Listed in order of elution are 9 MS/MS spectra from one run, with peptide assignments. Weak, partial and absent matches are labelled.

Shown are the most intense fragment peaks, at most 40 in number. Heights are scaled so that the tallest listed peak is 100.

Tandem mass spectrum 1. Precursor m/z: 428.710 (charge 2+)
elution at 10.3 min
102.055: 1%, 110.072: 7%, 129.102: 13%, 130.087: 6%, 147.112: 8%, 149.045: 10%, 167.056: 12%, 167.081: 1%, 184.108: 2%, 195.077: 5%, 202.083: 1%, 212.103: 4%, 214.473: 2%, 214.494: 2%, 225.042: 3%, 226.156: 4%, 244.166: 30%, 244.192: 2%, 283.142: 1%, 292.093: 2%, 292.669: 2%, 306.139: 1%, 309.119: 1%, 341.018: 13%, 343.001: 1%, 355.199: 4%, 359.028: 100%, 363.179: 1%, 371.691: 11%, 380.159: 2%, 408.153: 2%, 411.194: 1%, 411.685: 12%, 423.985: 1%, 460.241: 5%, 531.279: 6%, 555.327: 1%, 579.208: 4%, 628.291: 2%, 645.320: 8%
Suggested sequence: NPNASEPK
Certainty: 90%
Not ruled out: none
Molecular formula: C35H57N11O14 | Calculated mass: 855.4086 Da | Taxon: Mus musculus
Peak annotations:
102.055: 1% [imm E], 110.072: 7% [unknown], 129.102: 13% [y1-H2O], 130.087: 6% [y1-NH3], 147.112: 8% [y1], 149.045: 10% [unknown], 167.056: 12% [unknown], 167.081: 1% [unknown], 184.108: 2% [a2], 195.077: 5% [b2-NH3], 202.083: 1% [unknown], 212.103: 4% [b2], 214.473: 2% [unknown], 214.494: 2% [unknown], 225.042: 3% [unknown], 226.156: 4% [y2-H2O], 244.166: 30% [y2], 244.192: 2% [unknown], 283.142: 1% [PNA internal], 292.093: 2% [unknown], 292.669: 2% [unknown], 306.139: 1% [unknown], 309.119: 1% [b3-NH3], 341.018: 13% [unknown], 343.001: 1% [unknown], 355.199: 4% [y3-H2O], 359.028: 100% [unknown], 363.179: 1% [y7-NH3(2+)], 371.691: 11% [y7(2+)], 380.159: 2% [b4-NH3], 408.153: 2% [unknown], 411.194: 1% [unknown], 411.685: 12% [unknown], 423.985: 1% [unknown], 460.241: 5% [y4], 531.279: 6% [y5], 555.327: 1% [unknown], 579.208: 4% [unknown], 628.291: 2% [y6-NH3], 645.320: 8% [y6]

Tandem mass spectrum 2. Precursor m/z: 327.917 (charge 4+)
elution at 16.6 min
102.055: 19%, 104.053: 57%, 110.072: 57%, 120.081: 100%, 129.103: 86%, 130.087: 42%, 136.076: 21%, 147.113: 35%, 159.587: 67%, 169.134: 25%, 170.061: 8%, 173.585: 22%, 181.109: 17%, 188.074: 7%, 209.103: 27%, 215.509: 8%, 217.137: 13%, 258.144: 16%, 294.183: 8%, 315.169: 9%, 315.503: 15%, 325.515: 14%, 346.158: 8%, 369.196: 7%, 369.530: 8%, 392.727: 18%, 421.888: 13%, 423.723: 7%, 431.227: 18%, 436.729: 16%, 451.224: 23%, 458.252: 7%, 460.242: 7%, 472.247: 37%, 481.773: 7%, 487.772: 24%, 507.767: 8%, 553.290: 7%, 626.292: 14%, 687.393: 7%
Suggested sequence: unassigned

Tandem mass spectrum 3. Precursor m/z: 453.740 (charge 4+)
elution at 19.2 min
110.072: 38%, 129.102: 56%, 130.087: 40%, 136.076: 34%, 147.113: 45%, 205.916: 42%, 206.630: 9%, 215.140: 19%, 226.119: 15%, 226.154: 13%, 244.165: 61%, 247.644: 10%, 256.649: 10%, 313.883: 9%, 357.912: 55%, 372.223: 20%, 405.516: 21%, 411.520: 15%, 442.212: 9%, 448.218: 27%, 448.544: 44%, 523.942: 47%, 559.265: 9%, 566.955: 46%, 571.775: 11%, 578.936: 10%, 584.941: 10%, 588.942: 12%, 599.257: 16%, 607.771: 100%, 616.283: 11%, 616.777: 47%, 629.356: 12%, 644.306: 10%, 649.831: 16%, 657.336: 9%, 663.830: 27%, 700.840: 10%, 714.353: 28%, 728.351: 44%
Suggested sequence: LEGGAERRGASAASSPAPK
Certainty: 70%
Not ruled out: none
Peak annotations:
110.072: 38% [unknown], 129.102: 56% [y1-H2O], 130.087: 40% [y1-NH3], 136.076: 34% [unknown], 147.113: 45% [y1], 205.916: 42% [unknown], 206.630: 9% [y4(2+)], 215.140: 19% [a2], 226.119: 15% [unknown], 226.154: 13% [y2-H2O], 244.165: 61% [y2], 247.644: 10% [unknown], 256.649: 10% [unknown], 313.883: 9% [unknown], 357.912: 55% [unknown], 372.223: 20% [unknown], 405.516: 21% [unknown], 411.520: 15% [unknown], 442.212: 9% [unknown], 448.218: 27% [unknown], 448.544: 44% [unknown], 523.942: 47% [y17(3+)], 559.265: 9% [unknown], 566.955: 46% [y18(3+)], 571.775: 11% [unknown], 578.936: 10% [unknown], 584.941: 10% [unknown], 588.942: 12% [unknown], 599.257: 16% [unknown], 607.771: 100% [unknown], 616.283: 11% [unknown], 616.777: 47% [unknown], 629.356: 12% [unknown], 644.306: 10% [unknown], 649.831: 16% [unknown], 657.336: 9% [b14(2+)], 663.830: 27% [unknown], 700.840: 10% [b15(2+)], 714.353: 28% [unknown], 728.351: 44% [unknown]

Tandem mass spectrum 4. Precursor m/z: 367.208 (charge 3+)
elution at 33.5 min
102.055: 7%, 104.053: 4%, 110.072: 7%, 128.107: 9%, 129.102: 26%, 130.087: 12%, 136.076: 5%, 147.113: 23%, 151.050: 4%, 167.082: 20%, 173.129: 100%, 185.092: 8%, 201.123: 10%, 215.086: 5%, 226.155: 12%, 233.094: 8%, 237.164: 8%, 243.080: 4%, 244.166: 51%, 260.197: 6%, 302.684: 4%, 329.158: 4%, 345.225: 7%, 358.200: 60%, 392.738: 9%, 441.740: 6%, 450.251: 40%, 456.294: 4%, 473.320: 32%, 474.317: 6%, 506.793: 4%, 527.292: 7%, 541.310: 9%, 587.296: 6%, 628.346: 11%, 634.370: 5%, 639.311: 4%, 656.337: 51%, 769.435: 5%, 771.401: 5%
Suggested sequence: SLANNVGLSPK
Certainty: 85%
Not ruled out: none
Molecular formula: C47H82N14O16 | Calculated mass: 1098.6033 Da | Taxon: Mus musculus
Peak annotations:
102.055: 7% [unknown], 104.053: 4% [unknown], 110.072: 7% [unknown], 128.107: 9% [unknown], 129.102: 26% [y1-H2O], 130.087: 12% [y1-NH3], 136.076: 5% [unknown], 147.113: 23% [y1], 151.050: 4% [unknown], 167.082: 20% [SP-H2O internal], 173.129: 100% [a2], 185.092: 8% [SP internal], 201.123: 10% [b2], 215.086: 5% [unknown], 226.155: 12% [y2-H2O], 233.094: 8% [unknown], 237.164: 8% [unknown], 243.080: 4% [unknown], 244.166: 51% [y2], 260.197: 6% [unknown], 302.684: 4% [unknown], 329.158: 4% [unknown], 345.225: 7% [unknown], 358.200: 60% [unknown], 392.738: 9% [unknown], 441.740: 6% [y9-NH3(2+)], 450.251: 40% [y9(2+)], 456.294: 4% [unknown], 473.320: 32% [unknown], 474.317: 6% [unknown], 506.793: 4% [y10(2+)], 527.292: 7% [unknown], 541.310: 9% [unknown], 587.296: 6% [unknown], 628.346: 11% [a7], 634.370: 5% [unknown], 639.311: 4% [b7-NH3], 656.337: 51% [b7], 769.435: 5% [unknown], 771.401: 5% [unknown]

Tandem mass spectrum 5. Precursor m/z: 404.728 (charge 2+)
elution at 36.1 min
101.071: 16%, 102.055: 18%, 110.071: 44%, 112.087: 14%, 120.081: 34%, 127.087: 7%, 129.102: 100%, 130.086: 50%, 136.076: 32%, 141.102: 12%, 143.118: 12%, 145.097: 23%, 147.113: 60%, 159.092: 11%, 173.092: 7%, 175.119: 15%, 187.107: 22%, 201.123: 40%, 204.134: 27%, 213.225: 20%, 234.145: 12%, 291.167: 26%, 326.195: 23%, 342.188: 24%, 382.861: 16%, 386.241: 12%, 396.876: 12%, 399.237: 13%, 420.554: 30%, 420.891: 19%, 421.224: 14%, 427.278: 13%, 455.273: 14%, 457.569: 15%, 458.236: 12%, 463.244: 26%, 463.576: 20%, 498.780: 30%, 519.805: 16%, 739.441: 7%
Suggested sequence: no confident match

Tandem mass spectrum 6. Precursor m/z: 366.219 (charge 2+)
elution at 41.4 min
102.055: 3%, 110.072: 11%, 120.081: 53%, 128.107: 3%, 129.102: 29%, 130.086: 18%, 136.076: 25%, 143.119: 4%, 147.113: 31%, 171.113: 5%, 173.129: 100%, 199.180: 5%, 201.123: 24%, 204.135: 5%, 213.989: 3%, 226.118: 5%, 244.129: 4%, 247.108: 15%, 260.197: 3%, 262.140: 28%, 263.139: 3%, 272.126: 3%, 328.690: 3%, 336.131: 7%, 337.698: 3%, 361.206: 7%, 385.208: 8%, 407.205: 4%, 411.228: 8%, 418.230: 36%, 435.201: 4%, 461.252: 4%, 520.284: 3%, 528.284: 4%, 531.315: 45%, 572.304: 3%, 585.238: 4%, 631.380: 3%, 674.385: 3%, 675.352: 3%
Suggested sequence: SLIGVDK
Certainty: 85%
Not ruled out: none
Molecular formula: C32H58N8O11 | Calculated mass: 730.4225 Da | Taxon: Mus musculus
Peak annotations:
102.055: 3% [unknown], 110.072: 11% [unknown], 120.081: 53% [unknown], 128.107: 3% [unknown], 129.102: 29% [y1-H2O], 130.086: 18% [y1-NH3], 136.076: 25% [unknown], 143.119: 4% [IG-CO internal], 147.113: 31% [y1], 171.113: 5% [IG internal], 173.129: 100% [a2], 199.180: 5% [unknown], 201.123: 24% [b2], 204.135: 5% [unknown], 213.989: 3% [unknown], 226.118: 5% [unknown], 244.129: 4% [y2-H2O], 247.108: 15% [unknown], 260.197: 3% [unknown], 262.140: 28% [y2], 263.139: 3% [unknown], 272.126: 3% [GVD internal], 328.690: 3% [unknown], 336.131: 7% [unknown], 337.698: 3% [unknown], 361.206: 7% [y3], 385.208: 8% [IGVD internal], 407.205: 4% [unknown], 411.228: 8% [unknown], 418.230: 36% [y4], 435.201: 4% [unknown], 461.252: 4% [unknown], 520.284: 3% [unknown], 528.284: 4% [unknown], 531.315: 45% [y5], 572.304: 3% [unknown], 585.238: 4% [unknown], 631.380: 3% [unknown], 674.385: 3% [unknown], 675.352: 3% [unknown]

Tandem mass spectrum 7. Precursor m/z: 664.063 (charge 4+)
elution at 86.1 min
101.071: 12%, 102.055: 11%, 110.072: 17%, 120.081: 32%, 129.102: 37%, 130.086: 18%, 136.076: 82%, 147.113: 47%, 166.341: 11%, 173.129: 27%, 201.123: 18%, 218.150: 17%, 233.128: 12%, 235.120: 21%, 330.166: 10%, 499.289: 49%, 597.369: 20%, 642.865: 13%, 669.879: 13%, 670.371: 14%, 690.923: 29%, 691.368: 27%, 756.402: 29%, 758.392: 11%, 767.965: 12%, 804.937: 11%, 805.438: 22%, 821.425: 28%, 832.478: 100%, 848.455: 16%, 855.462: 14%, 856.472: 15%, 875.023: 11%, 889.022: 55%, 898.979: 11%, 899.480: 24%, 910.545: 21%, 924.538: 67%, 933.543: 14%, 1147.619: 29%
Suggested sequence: no confident match

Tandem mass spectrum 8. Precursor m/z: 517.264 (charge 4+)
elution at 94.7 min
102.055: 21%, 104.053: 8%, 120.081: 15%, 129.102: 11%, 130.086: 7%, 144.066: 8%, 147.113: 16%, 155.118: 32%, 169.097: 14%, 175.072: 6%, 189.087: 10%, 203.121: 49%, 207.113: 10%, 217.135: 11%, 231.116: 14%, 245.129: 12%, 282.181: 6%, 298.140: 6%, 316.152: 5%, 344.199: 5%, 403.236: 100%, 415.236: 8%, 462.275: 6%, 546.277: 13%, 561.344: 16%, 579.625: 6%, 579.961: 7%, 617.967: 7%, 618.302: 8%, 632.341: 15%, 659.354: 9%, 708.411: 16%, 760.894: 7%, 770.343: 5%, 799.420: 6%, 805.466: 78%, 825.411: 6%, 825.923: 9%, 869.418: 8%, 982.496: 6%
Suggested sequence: DSIMNIEPAILVMHHSMK
Certainty: 90%
Not ruled out: none
Molecular formula: C89H148N24O26S3 | Calculated mass: 2065.0159 Da
Peak annotations:
102.055: 21% [imm E], 104.053: 8% [imm M], 120.081: 15% [unknown], 129.102: 11% [y1-H2O], 130.086: 7% [y1-NH3], 144.066: 8% [unknown], 147.113: 16% [y1], 155.118: 32% [unknown], 169.097: 14% [unknown], 175.072: 6% [a2], 189.087: 10% [unknown], 203.121: 49% [unknown], 207.113: 10% [unknown], 217.135: 11% [unknown], 231.116: 14% [unknown], 245.129: 12% [unknown], 282.181: 6% [unknown], 298.140: 6% [b3-H2O], 316.152: 5% [b3], 344.199: 5% [unknown], 403.236: 100% [unknown], 415.236: 8% [unknown], 462.275: 6% [unknown], 546.277: 13% [unknown], 561.344: 16% [unknown], 579.625: 6% [unknown], 579.961: 7% [unknown], 617.967: 7% [unknown], 618.302: 8% [unknown], 632.341: 15% [y11(2+)], 659.354: 9% [unknown], 708.411: 16% [unknown], 760.894: 7% [unknown], 770.343: 5% [y6], 799.420: 6% [unknown], 805.466: 78% [unknown], 825.411: 6% [unknown], 825.923: 9% [unknown], 869.418: 8% [y7], 982.496: 6% [y8]

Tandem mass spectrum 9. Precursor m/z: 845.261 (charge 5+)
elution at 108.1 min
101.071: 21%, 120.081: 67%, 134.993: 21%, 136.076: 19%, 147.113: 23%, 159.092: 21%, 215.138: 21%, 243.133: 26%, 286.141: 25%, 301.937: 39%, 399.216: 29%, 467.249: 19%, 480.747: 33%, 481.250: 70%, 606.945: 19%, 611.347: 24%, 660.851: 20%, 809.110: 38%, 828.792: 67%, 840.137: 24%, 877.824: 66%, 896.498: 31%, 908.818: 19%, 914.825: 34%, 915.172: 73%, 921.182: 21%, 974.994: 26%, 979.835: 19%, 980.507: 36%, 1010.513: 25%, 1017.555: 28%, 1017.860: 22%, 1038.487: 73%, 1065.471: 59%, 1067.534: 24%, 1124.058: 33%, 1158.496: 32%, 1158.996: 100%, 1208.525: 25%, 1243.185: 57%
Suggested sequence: unknown

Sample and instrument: The analysed material came from Mus musculus. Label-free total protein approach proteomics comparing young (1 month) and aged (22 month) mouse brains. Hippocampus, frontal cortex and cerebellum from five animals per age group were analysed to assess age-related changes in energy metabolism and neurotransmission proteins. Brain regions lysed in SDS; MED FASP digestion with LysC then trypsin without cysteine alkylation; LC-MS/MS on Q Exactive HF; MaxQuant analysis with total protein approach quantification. The sample: strain: C57BL/10J; extract: SDS lysate, MED FASP LysC and trypsin digest. The proteins had been digested by trypsin. Spectra were acquired by HCD fragmentation; the instrument was Q Exactive HF.